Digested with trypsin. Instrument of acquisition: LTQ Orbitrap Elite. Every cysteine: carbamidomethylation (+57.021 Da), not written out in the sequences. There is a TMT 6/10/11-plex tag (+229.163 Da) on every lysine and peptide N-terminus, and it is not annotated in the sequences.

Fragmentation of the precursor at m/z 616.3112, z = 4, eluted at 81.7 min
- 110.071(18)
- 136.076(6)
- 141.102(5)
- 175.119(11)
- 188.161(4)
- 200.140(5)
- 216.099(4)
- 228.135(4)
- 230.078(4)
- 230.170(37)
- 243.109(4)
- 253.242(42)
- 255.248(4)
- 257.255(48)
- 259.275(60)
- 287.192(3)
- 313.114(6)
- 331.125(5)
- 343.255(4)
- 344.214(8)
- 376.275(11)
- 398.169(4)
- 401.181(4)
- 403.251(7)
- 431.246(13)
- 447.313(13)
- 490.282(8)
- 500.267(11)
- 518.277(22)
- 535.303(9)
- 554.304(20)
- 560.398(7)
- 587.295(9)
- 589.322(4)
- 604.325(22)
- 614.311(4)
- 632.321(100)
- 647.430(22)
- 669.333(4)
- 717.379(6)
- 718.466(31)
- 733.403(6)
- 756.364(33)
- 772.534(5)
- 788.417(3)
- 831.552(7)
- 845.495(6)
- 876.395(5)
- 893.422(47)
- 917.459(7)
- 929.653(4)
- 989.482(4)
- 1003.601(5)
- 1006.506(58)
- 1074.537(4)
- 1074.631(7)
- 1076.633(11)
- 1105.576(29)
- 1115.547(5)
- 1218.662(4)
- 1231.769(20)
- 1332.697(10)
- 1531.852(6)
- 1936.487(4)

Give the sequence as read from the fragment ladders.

The precursor's neutral mass is 2461.216 Da, given m/z 616.3112 and charge 4+.

The y series goes from the C-terminus, and its starting value is water plus a proton (19.018):
y1 175.119: +156.101 = R
y? 554.304: +379.185 = an unassigned stretch
y? 669.333: +115.029 = D
y? 756.364: +87.031 = S
y? 893.422: +137.058 = H
y? 1006.506: +113.084 = L/I
y? 1105.576: +99.070 = V
y? 1218.662: +113.086 = L/I
y? 1332.697: +114.035 = N
Subtracting the last y ion from MH+: 1129.53 = an unassigned stretch

b series (read from the N-terminus; start 1.007, a proton):
b1 287.192: +286.185 = G with the terminal +229.16
b2 344.214: +57.022 = G
b3 431.246: +87.032 = S
b4 518.277: +87.031 = S
b5 632.321: +114.044 = N

Between the cleavages of b 632.321 and y 1332.697, by the precursor mass: 498.21 = an unassigned stretch

What the steps support is GGSSN[498.21 Da]NLVLHSD[379.185 Da]R; they leave the rest open. L stands for leucine or isoleucine, which have the same mass.

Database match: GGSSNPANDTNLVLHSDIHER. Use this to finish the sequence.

Gap 498.21 -> PANDT (498.207)
Gap 379.185 -> IHE (379.186)
The whole peptide comes to 2461.215 Da, against 2461.216 measured.

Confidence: 0.99
Assignments: 110.071 (Imm-H) | 175.119 (y1) | 200.140 (internal NL-CO) | 216.099 (internal TN) | 228.135 (internal NL) | 230.078 (internal ND) | 230.170 (tag ion) | 287.192 (b1) | 313.114 (internal NDT-H2O) | 331.125 (internal NDT) | 344.214 (b2) | 398.169 (internal PAND) | 403.251 (a3) | 431.246 (b3) | 490.282 (a4) | 500.267 (b4-H2O) | 518.277 (b4) | 554.304 (y4) | 604.325 (a5) | 614.311 (b5-H2O) | 632.321 (b5) | 669.333 (y5) | 717.379 (y12²⁺) | 756.364 (y6) | 876.395 (y7-NH3) | 893.422 (y7) | 989.482 (y8-NH3) | 1006.506 (y8) | 1105.576 (y9) | 1218.662 (y10) | 1332.697 (y11)